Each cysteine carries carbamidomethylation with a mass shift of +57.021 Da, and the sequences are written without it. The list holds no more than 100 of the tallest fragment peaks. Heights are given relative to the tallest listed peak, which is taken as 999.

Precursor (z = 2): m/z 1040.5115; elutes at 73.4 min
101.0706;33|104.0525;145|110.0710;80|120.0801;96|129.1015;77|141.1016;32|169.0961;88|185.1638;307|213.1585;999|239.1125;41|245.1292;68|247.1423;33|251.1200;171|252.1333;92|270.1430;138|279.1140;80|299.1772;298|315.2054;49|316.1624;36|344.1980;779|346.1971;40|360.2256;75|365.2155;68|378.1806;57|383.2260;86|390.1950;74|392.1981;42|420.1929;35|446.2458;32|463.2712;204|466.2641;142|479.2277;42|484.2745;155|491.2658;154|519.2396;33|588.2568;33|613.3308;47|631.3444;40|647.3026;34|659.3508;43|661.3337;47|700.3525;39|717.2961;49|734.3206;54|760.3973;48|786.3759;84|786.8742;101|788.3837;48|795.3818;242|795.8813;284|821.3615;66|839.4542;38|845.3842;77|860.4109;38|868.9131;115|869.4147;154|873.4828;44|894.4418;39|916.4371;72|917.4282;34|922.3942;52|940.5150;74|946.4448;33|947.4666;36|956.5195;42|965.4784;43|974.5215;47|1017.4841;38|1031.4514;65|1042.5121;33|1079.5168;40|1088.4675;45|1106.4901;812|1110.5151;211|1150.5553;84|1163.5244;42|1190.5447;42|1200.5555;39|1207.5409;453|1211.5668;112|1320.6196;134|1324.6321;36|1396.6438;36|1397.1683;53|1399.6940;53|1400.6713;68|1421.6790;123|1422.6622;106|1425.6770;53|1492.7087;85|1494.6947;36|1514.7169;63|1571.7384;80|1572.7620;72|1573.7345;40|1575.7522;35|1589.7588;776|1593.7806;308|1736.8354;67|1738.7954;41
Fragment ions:
101.0706,Imm-Q
104.0525,Imm-M
120.0801,Imm-F
141.1016,int(PA-CO)
169.0961,int(PA)
185.1638,a2+
213.1585,b2+
245.1292,int(LM)
251.1200,int(MF-CO)
252.1333,int(PAT-H2O)
270.1430,int(PAT)
279.1140,int(MF)
316.1624,int(FPA)
344.1980,b3+
383.2260,int(PATL)
390.1950,y4+
392.1981,int(LMF)
463.2712,a4+
484.2745,int(PATLT)
491.2658,b4+
519.2396,y5+
588.2568,int(PSTSSQ)
647.3026,y6+
659.3508,b6+
717.2961,y7-NH3+
734.3206,y7+
760.3973,b7+
786.3759,y16-H2O++
786.8742,y16-NH3++
795.3818,y16++
795.8813,y16++ isotope
821.3615,y8+
860.4109,y17-NH3++
868.9131,y17++
869.4147,y17++ isotope
873.4828,b8+
922.3942,y9+
956.5195,b9-H2O+
974.5215,b9+
1088.4675,y11-H2O+
1106.4901,y11+
1207.5409,y12+
1320.6196,y13+
1421.6790,y14+
1492.7087,y15+
1571.7384,y16-H2O+
1589.7588,y16+
1736.8354,y17+
First choice: VLMFPATLTPSTSSQEKADG
Match confidence: very high, 99%
Theoretical neutral mass: 2079.0194 Da
Precursor error: -5.3 ppm
Explained intensity: 70%
Bond coverage: 14 of 19
Taxon: Homo sapiens
Neutral mass: 2079.008 Da
Residues the ladder does not order: V1-L2, P10-S11, K17-G20

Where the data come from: Organism(s): Homo sapiens. Conditions of this sample: extract: whole proteome; method: triplex SILAC (light/medium/heavy), basic reversed-phase fractionation, Q Exactive; silac mix: light lenalidomide 1 uM, medium lenalidomide 10 uM, heavy DMSO; fraction: 23. The fragments were produced by HCD.